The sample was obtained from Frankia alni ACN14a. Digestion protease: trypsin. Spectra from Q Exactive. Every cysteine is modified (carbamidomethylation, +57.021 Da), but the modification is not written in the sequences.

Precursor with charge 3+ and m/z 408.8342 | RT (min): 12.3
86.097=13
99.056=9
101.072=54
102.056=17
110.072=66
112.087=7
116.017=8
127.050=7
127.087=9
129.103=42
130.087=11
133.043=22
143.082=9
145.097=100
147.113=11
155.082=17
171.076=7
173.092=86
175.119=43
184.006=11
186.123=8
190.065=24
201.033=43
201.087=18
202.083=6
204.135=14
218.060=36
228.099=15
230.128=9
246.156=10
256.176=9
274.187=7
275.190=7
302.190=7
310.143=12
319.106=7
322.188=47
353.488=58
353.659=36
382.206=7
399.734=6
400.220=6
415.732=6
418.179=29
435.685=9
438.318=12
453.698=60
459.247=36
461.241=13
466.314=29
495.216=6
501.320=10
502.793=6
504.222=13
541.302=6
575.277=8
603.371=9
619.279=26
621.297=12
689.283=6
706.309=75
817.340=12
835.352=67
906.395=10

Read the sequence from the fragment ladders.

The precursor at m/z 408.8342, charge 3+, has a neutral mass of 1223.481 Da.

In the y series, reading runs from the C-terminus and begins at water plus a proton (19.018):
y1 175.119: +156.101 = R
y2 322.188: +147.069 = F
y3 459.247: +137.059 = H
y4 619.279: +160.032 = C(+57.02)
y5 706.309: +87.030 = S
y6 835.352: +129.043 = E
y7 906.395: +71.043 = A
What is left from the last y ion to MH+: 318.09 = an unread stretch

b ladder from the N-terminus, baseline proton = 1.007:
b2 218.060: +217.053 = possibly C(+57.02) + G (order not shown)
b3 319.106: +101.046 = T

Sequence with mass gaps: (217.053 Da)TAESCHFR.

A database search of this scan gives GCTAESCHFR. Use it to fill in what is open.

217.053: GC(cam), 217.052 by calculation
The whole peptide comes to 1223.481 Da, against 1223.481 measured.

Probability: 99%
Explained peaks:
  102.056 imm E
  110.072 imm H
  112.087 imm R-NH3
  133.043 imm C(cam)
  145.097 internal-TA-CO
  155.082 internal-TA-H2O
  173.092 internal-TA
  175.119 y1
  190.065 a2
  201.087 internal-AE
  218.060 b2
  230.128 y3^2+
  310.143 y4^2+
  319.106 b3
  322.188 y2
  353.659 y5^2+
  418.179 y6^2+
  453.698 y7^2+
  459.247 y3
  495.216 y8-H2O^2+
  504.222 y8^2+
  619.279 y4
  689.283 y5-NH3
  706.309 y5
  817.340 y6-H2O
  835.352 y6
  906.395 y7